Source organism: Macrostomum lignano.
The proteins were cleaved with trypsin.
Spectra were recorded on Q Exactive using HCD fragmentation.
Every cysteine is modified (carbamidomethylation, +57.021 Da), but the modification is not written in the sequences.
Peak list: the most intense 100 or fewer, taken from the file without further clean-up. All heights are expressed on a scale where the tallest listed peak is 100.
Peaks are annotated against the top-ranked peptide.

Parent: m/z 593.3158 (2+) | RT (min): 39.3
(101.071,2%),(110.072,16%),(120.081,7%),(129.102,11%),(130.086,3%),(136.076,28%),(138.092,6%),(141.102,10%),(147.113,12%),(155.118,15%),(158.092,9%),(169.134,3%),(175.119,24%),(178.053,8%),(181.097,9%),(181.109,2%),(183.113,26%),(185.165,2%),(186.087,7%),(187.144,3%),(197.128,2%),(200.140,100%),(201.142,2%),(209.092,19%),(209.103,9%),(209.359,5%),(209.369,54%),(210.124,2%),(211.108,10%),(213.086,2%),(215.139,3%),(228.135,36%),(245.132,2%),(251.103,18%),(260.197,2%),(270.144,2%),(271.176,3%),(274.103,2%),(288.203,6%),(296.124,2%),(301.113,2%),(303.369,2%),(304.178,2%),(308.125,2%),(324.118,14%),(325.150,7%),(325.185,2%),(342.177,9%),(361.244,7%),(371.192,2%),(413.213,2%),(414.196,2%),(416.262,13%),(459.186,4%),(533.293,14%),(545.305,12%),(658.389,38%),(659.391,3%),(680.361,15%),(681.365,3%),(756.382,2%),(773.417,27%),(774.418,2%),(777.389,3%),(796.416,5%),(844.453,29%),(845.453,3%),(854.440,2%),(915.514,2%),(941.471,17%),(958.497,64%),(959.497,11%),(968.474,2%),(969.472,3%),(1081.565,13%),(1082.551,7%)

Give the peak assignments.
175.12 y1
288.20 y2
416.26 y3
545.31 y4
658.39 y5
773.42 y6
844.45 y7
958.50 y8
228.14 b2
342.18 b3
413.21 b4
158.09 y1-NH3
271.18 y2-NH3
756.38 y6-NH3
941.47 y8-NH3
210.12 b2-H2O
211.11 b2-NH3
325.15 b3-NH3
200.14 a2
186.09 int. NA
301.11 int. NAD
371.19 int. LEQ
414.20 int. LNAD
101.07 Q immonium
201.14 a2 isotope
659.39 y5 isotope
774.42 y6 isotope
845.45 y7 isotope
959.50 y8 isotope

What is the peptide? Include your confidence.
1. NLNADLEQLR | near certain, 99%

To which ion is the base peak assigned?
The signal at m/z 200.140 is annotated a2: the first 2 residues (NL), charge 1+, minus CO.